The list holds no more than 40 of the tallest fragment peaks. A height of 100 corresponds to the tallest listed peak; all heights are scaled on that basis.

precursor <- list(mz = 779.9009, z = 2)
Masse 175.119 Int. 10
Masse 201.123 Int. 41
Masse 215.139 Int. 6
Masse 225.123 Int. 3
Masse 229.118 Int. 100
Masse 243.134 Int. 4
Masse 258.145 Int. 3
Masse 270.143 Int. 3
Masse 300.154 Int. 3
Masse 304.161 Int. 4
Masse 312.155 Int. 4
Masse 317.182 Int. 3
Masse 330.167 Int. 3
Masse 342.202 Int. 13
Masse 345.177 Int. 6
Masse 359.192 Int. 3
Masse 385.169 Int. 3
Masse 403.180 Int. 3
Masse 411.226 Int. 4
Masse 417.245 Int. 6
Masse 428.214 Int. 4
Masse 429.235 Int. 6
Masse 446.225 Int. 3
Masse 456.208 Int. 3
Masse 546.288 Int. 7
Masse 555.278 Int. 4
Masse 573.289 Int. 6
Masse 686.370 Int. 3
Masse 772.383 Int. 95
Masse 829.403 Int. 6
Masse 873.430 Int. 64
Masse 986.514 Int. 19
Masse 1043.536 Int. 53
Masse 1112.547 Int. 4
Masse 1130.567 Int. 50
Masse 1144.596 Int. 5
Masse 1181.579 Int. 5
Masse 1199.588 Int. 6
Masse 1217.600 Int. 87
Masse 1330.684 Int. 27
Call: VEISSGLTPEEIER - very high, 99%
Monoisotopic mass: 1557.7886 Da
Explained intensity: 94%
Protein's organism: Aquifex aeolicus
Precursor neutral mass: 1557.787 Da
Fragment annotation:
mz,ion
175.12,y1
304.16,y2
417.25,y3
546.29,y4
772.38,y6
873.43,y7
986.51,y8
1043.54,y9
1130.57,y10
1217.60,y11
1330.68,y12
229.12,b2
342.20,b3
429.24,b4
573.29,b6
686.37,b7
428.21,y7-H2O++
1199.59,y11-H2O
411.23,b4-H2O
555.28,b6-H2O
201.12,a2
215.14,LT internal
225.12,EI-H2O internal
243.13,EI internal
258.15,SGL internal
312.16,EIS-H2O internal
330.17,EIS internal
345.18,ISSG internal
359.19,SGLT internal

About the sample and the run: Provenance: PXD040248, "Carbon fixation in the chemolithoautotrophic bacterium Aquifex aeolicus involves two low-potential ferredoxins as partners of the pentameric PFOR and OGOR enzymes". Derived from Aquifex aeolicus. Sample details: strain: VF5; material: cells; medium: SME mineral medium with thiosulfate under H2/CO2; time: late exponential phase; extract: total protein extract (5% SDS), S-Trap digestion. Proteolysis was carried out with trypsin. The instrument was Q Exactive, and the fragmentation method was HCD.